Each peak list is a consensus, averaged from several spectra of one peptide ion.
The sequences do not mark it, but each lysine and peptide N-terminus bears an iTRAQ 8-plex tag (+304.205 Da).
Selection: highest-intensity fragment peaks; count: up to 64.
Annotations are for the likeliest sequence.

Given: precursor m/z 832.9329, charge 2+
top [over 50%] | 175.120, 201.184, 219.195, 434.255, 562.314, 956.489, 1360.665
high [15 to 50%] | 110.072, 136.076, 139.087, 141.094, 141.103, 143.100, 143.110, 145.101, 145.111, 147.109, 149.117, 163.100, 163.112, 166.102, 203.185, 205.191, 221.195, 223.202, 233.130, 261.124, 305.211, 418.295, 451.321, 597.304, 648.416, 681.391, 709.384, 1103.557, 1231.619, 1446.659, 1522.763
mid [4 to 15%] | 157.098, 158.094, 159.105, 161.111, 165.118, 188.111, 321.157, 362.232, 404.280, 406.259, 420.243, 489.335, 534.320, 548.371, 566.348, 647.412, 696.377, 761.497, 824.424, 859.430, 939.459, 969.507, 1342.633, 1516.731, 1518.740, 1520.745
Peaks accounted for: y1 at 175.120 | y5 at 597.304 | y6 at 696.377 | y7 at 859.430 | y8 at 956.489 | y9 at 1103.557 | y10 at 1231.619 | b1 at 434.255 | b2 at 562.314 | b3 at 709.384 | b5 at 969.507 | y1-NH3 at 158.094 | y2-NH3 at 321.157 | y8-NH3 at 939.459 | a1 at 406.259 | a2 at 534.320 | a3 at 681.391 | p-NH3 2+ at 824.424 | imm(Y) at 136.076 | cleaved tag at 305.211
Assignment: EQFPYVGTTYR
Certainty: confident, 99%
Mods: only the fixed ones
Elemental formula: C70[13C]7H113N18[15N]O22
Share of listed intensity explained: 36%
From protein: Formate dehydrogenase, nitrate-inducible, major subunit (fdnG, P24183)
Order taken from the database: G7-Y10

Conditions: The sample comes from Escherichia coli. These are HCD spectra.